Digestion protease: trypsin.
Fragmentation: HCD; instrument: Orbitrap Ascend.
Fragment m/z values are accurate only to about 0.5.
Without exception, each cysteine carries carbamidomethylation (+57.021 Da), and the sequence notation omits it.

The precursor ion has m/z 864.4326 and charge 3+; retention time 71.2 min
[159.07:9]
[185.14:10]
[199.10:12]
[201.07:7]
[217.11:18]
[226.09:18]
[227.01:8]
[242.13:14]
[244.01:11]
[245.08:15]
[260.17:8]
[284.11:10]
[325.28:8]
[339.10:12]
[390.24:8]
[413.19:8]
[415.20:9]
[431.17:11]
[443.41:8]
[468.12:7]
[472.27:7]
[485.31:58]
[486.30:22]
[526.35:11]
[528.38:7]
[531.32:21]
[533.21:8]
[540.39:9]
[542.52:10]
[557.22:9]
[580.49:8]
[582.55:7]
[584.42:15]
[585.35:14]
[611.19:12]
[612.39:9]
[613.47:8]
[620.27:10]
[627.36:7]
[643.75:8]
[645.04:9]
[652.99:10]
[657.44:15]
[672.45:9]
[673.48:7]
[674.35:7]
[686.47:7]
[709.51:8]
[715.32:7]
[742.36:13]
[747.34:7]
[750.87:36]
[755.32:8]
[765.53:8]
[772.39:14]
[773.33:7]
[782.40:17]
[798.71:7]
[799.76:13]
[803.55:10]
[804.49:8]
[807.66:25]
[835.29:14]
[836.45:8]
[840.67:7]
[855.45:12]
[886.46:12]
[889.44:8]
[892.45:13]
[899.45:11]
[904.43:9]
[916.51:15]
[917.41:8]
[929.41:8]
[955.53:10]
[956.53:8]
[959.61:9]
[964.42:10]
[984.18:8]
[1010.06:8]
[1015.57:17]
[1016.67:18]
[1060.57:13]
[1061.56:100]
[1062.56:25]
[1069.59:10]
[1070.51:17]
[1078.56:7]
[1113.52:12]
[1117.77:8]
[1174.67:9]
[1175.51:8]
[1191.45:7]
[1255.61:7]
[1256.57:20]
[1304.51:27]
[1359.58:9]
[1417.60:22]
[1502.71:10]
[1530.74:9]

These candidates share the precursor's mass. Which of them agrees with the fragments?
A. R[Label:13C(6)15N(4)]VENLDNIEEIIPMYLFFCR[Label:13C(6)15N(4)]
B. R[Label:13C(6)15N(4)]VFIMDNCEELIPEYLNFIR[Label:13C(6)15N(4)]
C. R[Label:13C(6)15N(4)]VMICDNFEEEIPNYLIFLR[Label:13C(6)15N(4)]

B.

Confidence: 99%
Ion assignments: y1 (185.14); b3 (413.19); b4 (526.35); y8++ (531.32); b10++ (652.99); b5 (657.44); y5 (672.45); b6-NH3 (755.32); b6 (772.39); b7 (886.46); y7 (964.42); y8 (1061.56); y8 iso1 (1062.56); y9 (1174.67); b10 (1304.51); b11 (1417.60); b12 (1530.74)